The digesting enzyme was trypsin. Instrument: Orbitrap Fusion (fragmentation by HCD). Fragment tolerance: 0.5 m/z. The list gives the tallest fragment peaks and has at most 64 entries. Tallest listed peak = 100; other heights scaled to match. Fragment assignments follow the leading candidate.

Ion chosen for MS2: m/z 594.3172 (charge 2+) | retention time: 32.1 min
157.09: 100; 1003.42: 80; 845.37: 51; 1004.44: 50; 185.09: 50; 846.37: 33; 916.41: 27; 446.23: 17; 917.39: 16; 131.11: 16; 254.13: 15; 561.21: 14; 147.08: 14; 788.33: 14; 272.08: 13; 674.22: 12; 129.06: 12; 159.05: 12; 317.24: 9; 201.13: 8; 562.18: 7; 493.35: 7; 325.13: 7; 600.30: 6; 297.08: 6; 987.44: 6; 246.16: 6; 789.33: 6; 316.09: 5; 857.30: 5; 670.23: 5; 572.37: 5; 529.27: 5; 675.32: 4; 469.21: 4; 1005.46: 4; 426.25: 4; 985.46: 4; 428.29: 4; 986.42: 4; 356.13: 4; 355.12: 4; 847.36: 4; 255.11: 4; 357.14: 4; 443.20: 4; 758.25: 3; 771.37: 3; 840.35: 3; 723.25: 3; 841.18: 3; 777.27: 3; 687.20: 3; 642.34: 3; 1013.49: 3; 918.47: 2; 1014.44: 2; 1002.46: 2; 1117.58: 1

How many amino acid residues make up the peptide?
It has 12 residues.

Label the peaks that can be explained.
129.06 = y1-H2O | 147.08 = y1 | 157.09 = a2 | 185.09 = b2 | 246.16 = y2 | 254.13 = b3-H2O | 272.08 = b3 | 317.24 = y3 | 325.13 = b4-H2O | 446.23 = y4 | 561.21 = y5 | 674.22 = y6 | 675.32 = y6 isotope | 771.37 = y7-NH3 | 788.33 = y7 | 789.33 = y7 isotope | 845.37 = y8 | 846.37 = y8 isotope | 916.41 = y9 | 917.39 = y9 isotope | 985.46 = y10-H2O | 1003.42 = y10 | 1004.44 = y10 isotope | 1013.49 = a11

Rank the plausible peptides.
ALSAGNLDEAVK
Conf.: 99%

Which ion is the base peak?
m/z: 157.09 | Ion: a2 | Description: the first 2 residues (AL), charge 1+, minus CO

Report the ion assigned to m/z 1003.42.
The annotation at m/z 1003.42 is y10, which stands for the last 10 residues (SAGNLDEAVK), charge 1+.